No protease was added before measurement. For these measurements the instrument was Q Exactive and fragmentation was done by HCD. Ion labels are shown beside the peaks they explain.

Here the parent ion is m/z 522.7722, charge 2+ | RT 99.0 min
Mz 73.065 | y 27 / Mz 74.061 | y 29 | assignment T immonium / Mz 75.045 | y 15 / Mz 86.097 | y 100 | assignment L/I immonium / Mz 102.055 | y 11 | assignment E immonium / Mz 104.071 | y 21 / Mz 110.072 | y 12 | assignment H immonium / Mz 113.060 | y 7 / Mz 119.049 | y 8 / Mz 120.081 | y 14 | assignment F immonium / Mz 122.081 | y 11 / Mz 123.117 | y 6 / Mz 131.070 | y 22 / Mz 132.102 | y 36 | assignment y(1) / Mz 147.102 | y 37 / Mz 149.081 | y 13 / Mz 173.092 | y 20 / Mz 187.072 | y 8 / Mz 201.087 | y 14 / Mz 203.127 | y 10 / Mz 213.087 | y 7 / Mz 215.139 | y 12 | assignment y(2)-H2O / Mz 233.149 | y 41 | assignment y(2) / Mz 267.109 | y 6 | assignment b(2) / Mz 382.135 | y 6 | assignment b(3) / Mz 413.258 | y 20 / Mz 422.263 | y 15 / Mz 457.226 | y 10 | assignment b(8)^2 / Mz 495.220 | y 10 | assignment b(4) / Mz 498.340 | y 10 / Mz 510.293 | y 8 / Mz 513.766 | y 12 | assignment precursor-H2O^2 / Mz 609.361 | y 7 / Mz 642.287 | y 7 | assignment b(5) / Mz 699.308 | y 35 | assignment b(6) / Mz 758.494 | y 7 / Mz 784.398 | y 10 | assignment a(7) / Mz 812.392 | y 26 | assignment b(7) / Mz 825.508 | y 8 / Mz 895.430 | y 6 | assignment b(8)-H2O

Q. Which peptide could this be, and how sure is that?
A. HEDIFGLTL
Conf.: 99%

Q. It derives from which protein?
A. Nitric oxide synthase 3 (NOS3, P29474), residues 1156 to 1164.

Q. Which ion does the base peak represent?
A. m/z 86.097: L/I immonium, the immonium ion of leucine or isoleucine.